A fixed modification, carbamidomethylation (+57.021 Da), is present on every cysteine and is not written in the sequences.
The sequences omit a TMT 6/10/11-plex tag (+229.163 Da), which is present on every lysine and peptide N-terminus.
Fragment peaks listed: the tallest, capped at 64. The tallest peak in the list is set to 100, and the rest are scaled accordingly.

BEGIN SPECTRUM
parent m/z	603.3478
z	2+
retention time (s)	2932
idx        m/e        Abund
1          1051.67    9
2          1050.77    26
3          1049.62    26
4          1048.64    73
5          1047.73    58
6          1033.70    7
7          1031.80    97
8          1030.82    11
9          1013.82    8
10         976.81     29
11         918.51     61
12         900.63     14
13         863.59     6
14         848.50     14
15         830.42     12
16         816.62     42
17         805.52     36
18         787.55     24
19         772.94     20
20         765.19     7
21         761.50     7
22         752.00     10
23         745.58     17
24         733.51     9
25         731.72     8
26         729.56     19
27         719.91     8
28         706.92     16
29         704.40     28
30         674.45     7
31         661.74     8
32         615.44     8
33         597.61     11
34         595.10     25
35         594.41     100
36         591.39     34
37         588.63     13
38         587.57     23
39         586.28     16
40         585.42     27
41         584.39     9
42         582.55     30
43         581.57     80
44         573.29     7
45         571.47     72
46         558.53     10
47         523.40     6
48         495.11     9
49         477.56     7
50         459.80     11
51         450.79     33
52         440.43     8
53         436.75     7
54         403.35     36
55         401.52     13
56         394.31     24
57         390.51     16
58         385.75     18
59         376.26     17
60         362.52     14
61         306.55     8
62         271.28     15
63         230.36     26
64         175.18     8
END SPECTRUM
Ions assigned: 175.18 is y1 | 401.52 is y3 | 615.44 is y5 | 729.56 is y6 | 816.62 is y7 | 591.39 is b3 | 704.40 is b4 | 805.52 is b5 | 918.51 is b6 | 1031.80 is b7 | 271.28 is y2-NH3 | 573.29 is b3-H2O | 787.55 is b5-H2O | 900.63 is b6-H2O | 594.41 is p-H2O++
Matches:
* CSNITIIR	99%
Precursor error: +0.8 ppm
Matched intensity: 35%
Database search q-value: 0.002
Stretches of unproven order: none

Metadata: The sample was obtained from Mus musculus. Recorded for this sample: strain: Diversity Outbred; material: heart; mixed in run: 10 mice of ages 6, 12 and 18 months, both sexes. The proteins underwent trypsin digestion. MS2 spectra: CID, acquired on Orbitrap Fusion. Fragment masses are of low resolution, good to about 0.5 m/z.